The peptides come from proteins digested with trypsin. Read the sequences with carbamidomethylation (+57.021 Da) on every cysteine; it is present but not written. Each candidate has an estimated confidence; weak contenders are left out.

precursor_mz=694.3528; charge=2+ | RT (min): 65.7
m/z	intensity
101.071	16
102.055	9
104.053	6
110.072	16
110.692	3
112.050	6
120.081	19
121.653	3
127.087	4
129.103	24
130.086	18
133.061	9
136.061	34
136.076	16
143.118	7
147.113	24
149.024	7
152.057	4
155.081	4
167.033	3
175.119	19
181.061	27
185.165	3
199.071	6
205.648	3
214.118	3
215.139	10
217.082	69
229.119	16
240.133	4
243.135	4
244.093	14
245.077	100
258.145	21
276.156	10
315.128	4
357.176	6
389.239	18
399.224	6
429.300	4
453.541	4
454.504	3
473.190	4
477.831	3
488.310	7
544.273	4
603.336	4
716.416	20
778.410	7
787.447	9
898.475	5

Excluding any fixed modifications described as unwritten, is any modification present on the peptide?
No.

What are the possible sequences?
DELDQALDVIEK 99%

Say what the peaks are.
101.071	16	imm Q
102.055	9	imm E
104.053	6	unassigned
110.072	16	unassigned
110.692	3	unassigned
112.050	6	unassigned
120.081	19	unassigned
121.653	3	unassigned
127.087	4	unassigned
129.103	24	y1-H2O
130.086	18	y1-NH3
133.061	9	unassigned
136.061	34	unassigned
136.076	16	unassigned
143.118	7	unassigned
147.113	24	y1
149.024	7	unassigned
152.057	4	unassigned
155.081	4	unassigned
167.033	3	unassigned
175.119	19	unassigned
181.061	27	unassigned
185.165	3	unassigned
199.071	6	unassigned
205.648	3	unassigned
214.118	3	unassigned
215.139	10	int(EL-CO)
217.082	69	a2
229.119	16	int(LD)
240.133	4	unassigned
243.135	4	int(EL)
244.093	14	int(DQ)
245.077	100	b2
258.145	21	y2-H2O
276.156	10	y2
315.128	4	int(DQA)
357.176	6	int(LDQ)
389.239	18	y3
399.224	6	int(ALDV)
429.300	4	unassigned
453.541	4	unassigned
454.504	3	unassigned
473.190	4	b4
477.831	3	unassigned
488.310	7	y4
544.273	4	unassigned
603.336	4	y5
716.416	20	y6
778.410	7	unassigned
787.447	9	y7
898.475	5	unassigned